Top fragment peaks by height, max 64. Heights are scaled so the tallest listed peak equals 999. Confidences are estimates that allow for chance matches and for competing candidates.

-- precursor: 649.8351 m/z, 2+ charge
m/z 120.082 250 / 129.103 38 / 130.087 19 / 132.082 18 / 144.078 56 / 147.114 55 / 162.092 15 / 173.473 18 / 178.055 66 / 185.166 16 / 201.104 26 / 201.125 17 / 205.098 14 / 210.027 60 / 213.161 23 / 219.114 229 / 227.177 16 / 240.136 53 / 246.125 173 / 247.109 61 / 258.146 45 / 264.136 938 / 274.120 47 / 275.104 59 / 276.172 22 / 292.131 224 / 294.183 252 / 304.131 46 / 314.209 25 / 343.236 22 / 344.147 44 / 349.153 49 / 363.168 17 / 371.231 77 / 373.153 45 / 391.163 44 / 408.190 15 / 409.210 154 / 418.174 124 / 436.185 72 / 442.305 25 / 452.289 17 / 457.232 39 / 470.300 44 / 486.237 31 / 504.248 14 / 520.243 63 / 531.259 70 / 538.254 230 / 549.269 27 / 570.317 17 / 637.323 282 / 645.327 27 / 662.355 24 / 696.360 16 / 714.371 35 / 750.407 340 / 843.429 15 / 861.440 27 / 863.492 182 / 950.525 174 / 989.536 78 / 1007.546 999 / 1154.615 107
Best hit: [+57.0215]-SFGSLLVEDFK (confidence 65%); another sequence or form (confidence 35%)
Ion assignments:
  120.082 imm F
  129.103 y1-H2O
  130.087 y1-NH3
  147.114 y1
  185.166 int LV-CO
  201.125 int SL
  205.098 int FG
  213.161 int LV
  227.177 int LL
  240.136 int GSL-H2O
  258.146 int GSL
  264.136 a2
  274.120 b2-H2O
  276.172 y2-H2O
  292.131 b2
  294.183 y2
  314.209 int SLL
  344.147 int VED
  349.153 b3
  371.231 int GSLL
  408.190 a4
  409.210 y3
  418.174 b4-H2O
  436.185 b4
  457.232 int LVED
  520.243 y4-H2O
  531.259 b5-H2O
  538.254 y4
  549.269 b5
  637.323 y5
  662.355 b6
  750.407 y6
  863.492 y7
  950.525 y8
  989.536 y9-H2O
  1007.546 y9
  1154.615 y10

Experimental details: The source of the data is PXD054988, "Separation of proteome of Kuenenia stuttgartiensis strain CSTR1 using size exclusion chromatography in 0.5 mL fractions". The sample analysed here came from Candidatus Kuenenia stuttgartensis. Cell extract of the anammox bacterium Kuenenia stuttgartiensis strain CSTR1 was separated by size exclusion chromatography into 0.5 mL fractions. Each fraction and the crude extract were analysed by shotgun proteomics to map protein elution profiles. Protease for the digest: trypsin. The instrument was Orbitrap Fusion, and the fragmentation method was HCD.